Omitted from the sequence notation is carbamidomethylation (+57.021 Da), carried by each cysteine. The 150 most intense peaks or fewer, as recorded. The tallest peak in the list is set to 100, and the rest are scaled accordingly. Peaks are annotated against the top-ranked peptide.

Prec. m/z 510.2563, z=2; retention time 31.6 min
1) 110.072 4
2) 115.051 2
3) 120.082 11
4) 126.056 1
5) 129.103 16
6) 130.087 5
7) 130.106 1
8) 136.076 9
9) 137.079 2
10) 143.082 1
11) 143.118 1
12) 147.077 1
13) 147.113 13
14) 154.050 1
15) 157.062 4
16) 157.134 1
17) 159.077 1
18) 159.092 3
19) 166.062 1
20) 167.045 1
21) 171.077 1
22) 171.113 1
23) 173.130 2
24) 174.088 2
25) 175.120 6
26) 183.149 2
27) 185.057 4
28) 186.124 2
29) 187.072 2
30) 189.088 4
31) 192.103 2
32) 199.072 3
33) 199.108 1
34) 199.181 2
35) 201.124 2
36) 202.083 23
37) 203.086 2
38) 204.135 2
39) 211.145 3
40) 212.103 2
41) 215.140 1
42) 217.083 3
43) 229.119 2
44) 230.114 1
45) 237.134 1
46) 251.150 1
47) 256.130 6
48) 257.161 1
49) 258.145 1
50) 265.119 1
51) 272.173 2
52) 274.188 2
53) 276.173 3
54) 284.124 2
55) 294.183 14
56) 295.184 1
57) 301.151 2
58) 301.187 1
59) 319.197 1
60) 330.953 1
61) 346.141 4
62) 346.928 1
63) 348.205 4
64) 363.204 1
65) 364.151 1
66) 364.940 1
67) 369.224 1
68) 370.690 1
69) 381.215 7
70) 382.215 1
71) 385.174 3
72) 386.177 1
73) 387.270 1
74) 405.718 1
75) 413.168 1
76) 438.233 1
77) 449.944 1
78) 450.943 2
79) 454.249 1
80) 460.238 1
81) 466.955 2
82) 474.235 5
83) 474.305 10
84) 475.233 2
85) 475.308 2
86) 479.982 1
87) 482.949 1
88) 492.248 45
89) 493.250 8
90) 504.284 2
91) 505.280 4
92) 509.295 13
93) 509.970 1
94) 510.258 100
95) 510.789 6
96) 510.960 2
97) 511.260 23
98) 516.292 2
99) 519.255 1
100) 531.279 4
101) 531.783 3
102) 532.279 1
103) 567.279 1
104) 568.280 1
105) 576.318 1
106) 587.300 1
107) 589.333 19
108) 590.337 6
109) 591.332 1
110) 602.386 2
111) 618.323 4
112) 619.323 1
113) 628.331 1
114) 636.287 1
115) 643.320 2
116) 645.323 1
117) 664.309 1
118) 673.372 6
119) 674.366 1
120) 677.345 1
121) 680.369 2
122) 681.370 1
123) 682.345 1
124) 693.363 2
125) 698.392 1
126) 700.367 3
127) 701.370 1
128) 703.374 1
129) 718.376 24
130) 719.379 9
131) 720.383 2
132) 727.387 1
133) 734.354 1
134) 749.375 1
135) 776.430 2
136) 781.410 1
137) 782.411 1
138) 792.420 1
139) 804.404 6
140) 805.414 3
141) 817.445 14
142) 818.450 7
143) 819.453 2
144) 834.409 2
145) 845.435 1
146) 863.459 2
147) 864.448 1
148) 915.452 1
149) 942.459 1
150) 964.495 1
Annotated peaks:
175.120	y1 +R
274.188	y2 +V
387.270	y3 +I
474.305	y4 +S
589.333	y5 +D
718.376	y6 +E
817.445	y7 +V
202.083	b2 +SN
301.151	b3 +V
257.161	y2-NH3
700.367	y6-H2O
185.057	b2-NH3
284.124	b3-NH3
413.168	b4-NH3
174.088	a2
203.086	b2+i
475.308	y4+i
590.337	y5+i
701.370	y6-H2O+i
719.379	y6+i
720.383	y6+2i
818.450	y7+i
819.453	y7+2i
First choice: SNVEDSIVR selected as M+1 [0.90]
Calculated monoisotopic mass: 1017.5091 Da | Share of listed intensity explained: 24% | Protein's organism: Homo sapiens | Stretches of unproven order: S1-N2

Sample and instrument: The sample was prepared from Homo sapiens. Proteins were cut into peptides with trypsin. The fragments were produced by HCD.